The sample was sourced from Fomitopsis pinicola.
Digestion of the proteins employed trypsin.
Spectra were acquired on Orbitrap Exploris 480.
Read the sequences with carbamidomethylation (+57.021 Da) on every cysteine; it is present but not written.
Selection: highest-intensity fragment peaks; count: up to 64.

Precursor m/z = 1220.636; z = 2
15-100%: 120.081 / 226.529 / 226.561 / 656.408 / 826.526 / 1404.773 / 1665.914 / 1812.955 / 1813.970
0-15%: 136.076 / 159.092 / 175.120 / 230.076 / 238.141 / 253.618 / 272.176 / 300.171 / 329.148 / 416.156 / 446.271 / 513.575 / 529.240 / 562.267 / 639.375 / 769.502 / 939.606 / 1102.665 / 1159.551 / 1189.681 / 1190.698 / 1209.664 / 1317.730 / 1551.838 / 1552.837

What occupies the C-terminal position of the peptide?
Arginine, R.

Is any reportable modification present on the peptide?
No, none.

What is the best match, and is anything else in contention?
LWNDVFNFSQSYIGIPLGTIR (prob. 99%)

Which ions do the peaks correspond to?
y1 at 175.120, y4 at 446.271, y6 at 656.408, y7 at 769.502, y8 at 826.526, y9 at 939.606, y10 at 1102.665, y11 at 1189.681, y12 at 1317.730, y13 at 1404.773, y14 at 1551.838, y15 at 1665.914, y16 at 1812.955, b2 at 300.171, b4 at 529.240, y6-NH3 at 639.375, a2 at 272.176, internal ND at 230.076, internal NDV at 329.148, internal WND at 416.156, imm(F) at 120.081, imm(Y) at 136.076, imm(W) at 159.092, y14 iso1 at 1552.837, y16 iso1 at 1813.970

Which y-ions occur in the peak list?
y1, y4, y6, y7, y8, y9, y10, y11, y12, y13, y14, y15 and y16.